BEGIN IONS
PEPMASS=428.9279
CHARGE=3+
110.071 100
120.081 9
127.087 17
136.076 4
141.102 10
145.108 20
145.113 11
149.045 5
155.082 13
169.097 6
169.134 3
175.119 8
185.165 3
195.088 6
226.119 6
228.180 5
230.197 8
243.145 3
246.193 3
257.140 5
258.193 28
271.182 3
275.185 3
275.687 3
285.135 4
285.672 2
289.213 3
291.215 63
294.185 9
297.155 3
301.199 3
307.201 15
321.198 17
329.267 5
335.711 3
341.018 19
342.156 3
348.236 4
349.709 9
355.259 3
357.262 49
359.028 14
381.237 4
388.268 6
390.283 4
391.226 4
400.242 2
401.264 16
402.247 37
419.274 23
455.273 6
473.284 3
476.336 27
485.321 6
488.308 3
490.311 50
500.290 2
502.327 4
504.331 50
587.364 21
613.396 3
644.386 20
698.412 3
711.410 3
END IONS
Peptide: [iTRAQ4plex]-LVFHGPAQK[iTRAQ4plex]
How sure: 0.99
Modified residues: an iTRAQ 4-plex tag on the N-terminus and an iTRAQ 4-plex tag on K9 | Elemental formula: C55[13C]6H97N15[15N]2O13 | Precursor error: +1.9 ppm | Bond coverage: 8 of 8 | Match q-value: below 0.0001 | Protein: Broad substrate specificity ATP-binding cassette transporter ABCG2 (Abcg2, Q7TMS5) | Organism: Mus musculus | Neutral mass: 1283.762 Da | Stretches of unproven order: none
Fragment annotation:
* 291.22 = y1
* 419.27 = y2
* 490.31 = y3
* 587.36 = y4
* 294.19 = y4^2+
* 644.39 = y5
* 391.23 = y6^2+
* 258.19 = b1
* 357.26 = b2
* 504.33 = b3
* 321.20 = b4^2+
* 698.41 = b5
* 349.71 = b5^2+
* 401.26 = y2-H2O
* 402.25 = y2-NH3
* 473.28 = y3-NH3
* 285.67 = y4-NH3^2+
* 230.20 = a1
* 329.27 = a2
* 476.34 = a3
* 127.09 = int(GP-CO)
* 141.10 = int(PA-CO)
* 155.08 = int(GP)
* 169.10 = int(PA)
* 195.09 = int(HG)
* 226.12 = int(GPA)
* 257.14 = int(FH-CO)
* 285.14 = int(FH)
* 297.16 = int(PAQ)
* 342.16 = int(FHG)
* 110.07 = imm(H)
* 120.08 = imm(F)
* 145.11 = cleaved tag

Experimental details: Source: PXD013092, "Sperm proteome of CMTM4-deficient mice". Source species: Mus musculus. The sample: material: sperm; itraq mix: Cmtm4 knockout and wild type. The sample was digested using trypsin. Recorded on Q Exactive.